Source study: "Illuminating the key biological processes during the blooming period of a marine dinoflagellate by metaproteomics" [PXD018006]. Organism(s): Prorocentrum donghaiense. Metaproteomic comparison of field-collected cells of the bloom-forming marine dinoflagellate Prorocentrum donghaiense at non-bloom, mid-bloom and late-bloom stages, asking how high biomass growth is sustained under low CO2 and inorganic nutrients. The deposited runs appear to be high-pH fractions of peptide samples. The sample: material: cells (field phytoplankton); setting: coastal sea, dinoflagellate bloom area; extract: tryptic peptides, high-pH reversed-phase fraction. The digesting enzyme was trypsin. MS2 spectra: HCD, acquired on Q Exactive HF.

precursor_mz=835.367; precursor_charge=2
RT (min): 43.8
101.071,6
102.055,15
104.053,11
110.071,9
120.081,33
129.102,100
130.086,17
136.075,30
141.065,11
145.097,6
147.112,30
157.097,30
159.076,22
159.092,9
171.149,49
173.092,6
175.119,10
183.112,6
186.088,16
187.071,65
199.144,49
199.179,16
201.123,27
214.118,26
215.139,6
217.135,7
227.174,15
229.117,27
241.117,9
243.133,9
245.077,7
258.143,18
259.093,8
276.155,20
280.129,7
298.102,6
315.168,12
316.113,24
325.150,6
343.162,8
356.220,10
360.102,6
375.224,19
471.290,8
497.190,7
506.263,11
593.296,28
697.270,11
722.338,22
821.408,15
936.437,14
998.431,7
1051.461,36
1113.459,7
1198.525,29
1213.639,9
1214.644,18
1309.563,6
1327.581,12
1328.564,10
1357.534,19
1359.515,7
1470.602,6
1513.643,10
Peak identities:
147.112,y(1) +K
276.155,y(2) +E
375.224,y(3) +V
506.263,y(4) +M
593.296,y(5) +S
722.338,y(6) +E
821.408,y(7) +V
936.437,y(8) +D
1051.461,y(9) +D
1198.525,y(10) +F
1327.581,y(11) +E
1513.643,y(13) +GE
157.097,b(2) +GV
214.118,b(3) +G
343.162,b(4) +E
130.086,y(1)-NH3
258.143,y(2)-H2O
1309.563,y(11)-H2O
325.150,b(4)-H2O
129.102,a(2)
315.168,a(4)
159.076,int(GE-CO)
187.071,int(GE)
201.123,int(VE-CO)
229.117,int(VE)
259.093,int(EE)
298.102,int(GEE-H2O)
316.113,int(GEE)
102.055,immonium E
104.053,immonium M
120.081,immonium F
Leading candidate: GVGEEFDDVESMVEK
P(correct): 99%
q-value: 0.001